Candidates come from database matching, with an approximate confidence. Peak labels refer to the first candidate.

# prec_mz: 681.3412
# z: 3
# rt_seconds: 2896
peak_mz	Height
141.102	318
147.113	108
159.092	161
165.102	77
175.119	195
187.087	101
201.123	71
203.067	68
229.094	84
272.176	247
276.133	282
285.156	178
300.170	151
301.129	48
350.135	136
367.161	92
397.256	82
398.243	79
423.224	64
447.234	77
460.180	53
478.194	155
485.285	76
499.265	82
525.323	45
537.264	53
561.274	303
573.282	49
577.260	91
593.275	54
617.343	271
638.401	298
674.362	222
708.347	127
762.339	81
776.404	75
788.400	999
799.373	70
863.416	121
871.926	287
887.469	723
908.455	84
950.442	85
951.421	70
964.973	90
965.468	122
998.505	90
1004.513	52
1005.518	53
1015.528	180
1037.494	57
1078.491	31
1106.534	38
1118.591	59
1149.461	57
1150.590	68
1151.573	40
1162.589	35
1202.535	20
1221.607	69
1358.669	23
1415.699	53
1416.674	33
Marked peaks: 147.11 -> y1, 159.09 -> imm(W), 272.18 -> a2, 300.17 -> b2, 423.22 -> y3, 537.26 -> y4, 708.35 -> y12++, 776.40 -> y6-H2O, 863.42 -> y15-NH3++, 871.93 -> y15++, 908.46 -> y7, 964.97 -> y16++, 965.47 -> y16++ M+1, 1005.52 -> b9, 1037.49 -> y8, 1150.59 -> y9, 1221.61 -> y10, 1358.67 -> y11, 1415.70 -> y12
Peptide call: LWNNVGHALENEKNFEK
Chance of being right: 99%
PTMs: none | Share of listed intensity explained: 24% | Taxon: Mus musculus | Neutral mass: 2041.002 Da | Order not fixed by the main ion series: N3-V5, N11-K13, F15-E16

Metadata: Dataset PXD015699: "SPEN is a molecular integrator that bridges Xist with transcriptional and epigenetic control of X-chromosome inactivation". Species of origin: Mus musculus. Sample details: material: nuclear extract; extract: GFP-trap immunoprecipitate. The proteins had been digested by trypsin. Precursors were fragmented using HCD; instrument: Q Exactive HF-X.